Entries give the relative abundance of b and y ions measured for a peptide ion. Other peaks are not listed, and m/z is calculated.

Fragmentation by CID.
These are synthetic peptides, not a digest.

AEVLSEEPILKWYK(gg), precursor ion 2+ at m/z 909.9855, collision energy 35
[261.16,8] <y1+>
[300.16,8] <b3+>
[413.24,5] <b4+>
[424.22,25] <y2+>
[500.27,4] <b5+>
[531.31,2] <y7++>
[610.30,27] <y3+>
[629.31,6] <b6+>
[660.35,1] <y9++>
[703.87,4] <y10++>
[738.39,45] <y4+>
[758.36,17] <b7+>
[760.41,14] <y11++>
[779.91,2] <b13++>
[809.95,4] <y12++>
[851.48,22] <y5+>
[855.41,3] <b8+>
[874.47,2] <y13++>
[964.56,3] <y6+>
[968.49,8] <b9+>
[1061.61,100] <y7+>
[1081.58,17] <b10+>
[1190.66,21] <y8+>
[1209.67,6] <b11+>
[1319.70,10] <y9+>
[1395.75,18] <b12+>
[1406.73,21] <y10+>
[1519.82,3] <y11+>
[1558.82,26] <b13+>

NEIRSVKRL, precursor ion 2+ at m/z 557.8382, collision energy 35
[244.09,4] <b2+>
[357.18,2] <b3+>
[379.75,22] <y6++>
[436.30,100] <y7++>
[492.29,35] <b8++>
[513.28,6] <b4+>
[515.37,2] <y4+>
[600.31,2] <b5+>
[602.40,9] <y5+>
[699.38,2] <b6+>
[827.47,13] <b7+>

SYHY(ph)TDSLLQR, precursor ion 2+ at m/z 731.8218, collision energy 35
[303.18,4] <y2+>
[388.16,8] <b3+>
[416.26,7] <y3+>
[424.14,2] <b6++>
[529.35,6] <y4+>
[580.74,2] <b9++>
[606.77,100] <y9++>
[616.38,34] <y5+>
[631.19,14] <b4+>
[644.77,4] <b10++>
[688.31,19] <y10++>
[832.45,21] <y7+>
[847.27,17] <b6+>
[934.30,3] <b7+>
[1047.38,4] <b8+>
[1075.48,34] <y8+>
[1160.47,5] <b9+>
[1212.54,4] <y9+>
[1288.52,4] <b10+>

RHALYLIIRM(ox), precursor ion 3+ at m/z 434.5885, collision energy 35
[166.05,14] <y1+>
[183.11,2] <b3++>
[218.12,2] <y3++>
[239.65,11] <b4++>
[274.66,19] <y4++>
[294.17,3] <b2+>
[321.18,51] <b5++>
[322.15,18] <y2+>
[331.21,22] <y5++>
[365.20,12] <b3+>
[377.72,100] <b6++>
[412.74,24] <y6++>
[469.28,1] <y7++>
[478.29,34] <b4+>
[490.81,9] <b8++>
[548.32,87] <y4+>
[568.86,43] <b9++>
[641.35,52] <b5+>
[661.41,25] <y5+>
[754.44,31] <b6+>
[824.47,8] <y6+>
[867.52,3] <b7+>

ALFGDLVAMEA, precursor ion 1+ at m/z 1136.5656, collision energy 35
[504.25,3] <b5+>
[617.33,6] <b6+>
[633.33,2] <y6+>
[716.40,31] <b7+>
[787.43,35] <b8+>
[805.38,9] <y8+>
[918.48,63] <b9+>
[952.44,6] <y9+>
[1047.52,100] <b10+>
[1065.53,1] <y10+>

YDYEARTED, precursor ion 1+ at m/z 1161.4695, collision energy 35
[520.24,2] <y4+>
[591.27,24] <y5+>
[798.34,9] <b6+>
[883.38,100] <y7+>
[899.39,3] <b7+>
[998.41,1] <y8+>
[1028.43,26] <b8+>

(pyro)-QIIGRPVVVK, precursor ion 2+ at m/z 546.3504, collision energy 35
[246.18,17] <y2+>
[338.21,5] <b3+>
[345.25,6] <y3+>
[374.23,5] <b7++>
[377.75,8] <y7++>
[395.23,3] <b4+>
[423.76,3] <b8++>
[434.29,11] <y8++>
[541.37,6] <y5+>
[551.33,4] <b5+>
[697.47,1] <y6+>
[747.45,33] <b7+>
[754.49,8] <y7+>
[846.52,100] <b8+>
[945.59,82] <b9+>

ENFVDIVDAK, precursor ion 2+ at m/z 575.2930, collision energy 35
[218.15,8] <y2+>
[244.09,5] <b2+>
[333.18,26] <y3+>
[391.16,8] <b3+>
[432.25,67] <y4+>
[453.75,9] <y8++>
[490.23,6] <b4+>
[510.77,2] <y9++>
[545.33,37] <y5+>
[605.26,4] <b5+>
[660.36,100] <y6+>
[718.34,5] <b6+>
[759.42,36] <y7+>
[817.41,3] <b7+>
[906.49,19] <y8+>
[932.44,3] <b8+>
[1003.47,2] <b9+>

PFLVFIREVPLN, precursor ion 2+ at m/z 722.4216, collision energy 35
[245.13,3] <b2+>
[343.20,38] <y3+>
[358.21,5] <b3+>
[442.27,1] <y4+>
[457.28,5] <b4+>
[501.79,1] <b8++>
[551.33,4] <b9++>
[599.85,13] <b10++>
[604.35,4] <b5+>
[656.39,13] <b11++>
[840.49,5] <y7+>
[873.53,2] <b7+>
[987.56,13] <y8+>
[1002.58,3] <b8+>
[1086.63,5] <y9+>
[1101.65,100] <b9+>
[1199.71,4] <y10+>
[1311.78,2] <b11+>

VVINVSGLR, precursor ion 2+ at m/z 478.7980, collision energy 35
[175.12,2] <y1+>
[199.14,29] <b2+>
[288.20,1] <y2+>
[312.23,8] <b3+>
[345.22,14] <y3+>
[379.73,33] <y7++>
[426.27,8] <b4+>
[429.26,2] <y8++>
[432.26,46] <y4+>
[525.34,19] <b5+>
[531.32,14] <y5+>
[612.37,5] <b6+>
[645.37,40] <y6+>
[758.45,100] <y7+>
[782.48,3] <b8+>
[857.52,3] <y8+>

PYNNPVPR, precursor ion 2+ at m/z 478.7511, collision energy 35
[175.12,7] <y1+>
[261.12,26] <b2+>
[272.17,41] <y2+>
[371.24,10] <y3+>
[375.17,30] <b3+>
[430.22,6] <y7++>
[468.29,100] <y4+>
[489.21,22] <b4+>
[582.34,36] <y5+>
[586.26,3] <b5+>
[685.33,7] <b6+>
[696.38,95] <y6+>
[859.44,18] <y7+>

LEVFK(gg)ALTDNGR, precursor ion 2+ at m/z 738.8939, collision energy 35
[232.14,3] <y2+>
[243.13,16] <b2+>
[342.20,13] <b3+>
[346.18,36] <y3+>
[373.69,1] <y7++>
[461.21,53] <y4+>
[489.27,26] <b4+>
[494.76,11] <y8++>
[508.79,1] <b8++>
[562.26,100] <y5+>
[568.30,51] <y9++>
[617.83,84] <y10++>
[623.33,1] <b10++>
[651.84,2] <b11++>
[675.34,66] <y6+>
[682.35,32] <y11++>
[731.41,36] <b5+>
[746.38,89] <y7+>
[802.45,26] <b6+>
[915.53,55] <b7+>
[988.52,39] <y8+>
[1016.58,27] <b8+>
[1131.60,20] <b9+>
[1135.59,23] <y9+>
[1234.65,7] <y10+>
[1245.65,5] <b10+>
[1302.67,3] <b11+>

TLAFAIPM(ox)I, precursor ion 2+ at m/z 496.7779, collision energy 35
[215.14,8] <b2+>
[279.14,4] <y2+>
[286.18,1] <b3+>
[376.19,100] <y3+>
[433.24,6] <b4+>
[489.27,10] <y4+>
[504.28,5] <b5+>
[560.31,3] <y5+>
[617.37,82] <b6+>
[707.38,7] <y6+>
[714.42,1] <b7+>
[778.42,7] <y7+>
[861.45,10] <b8+>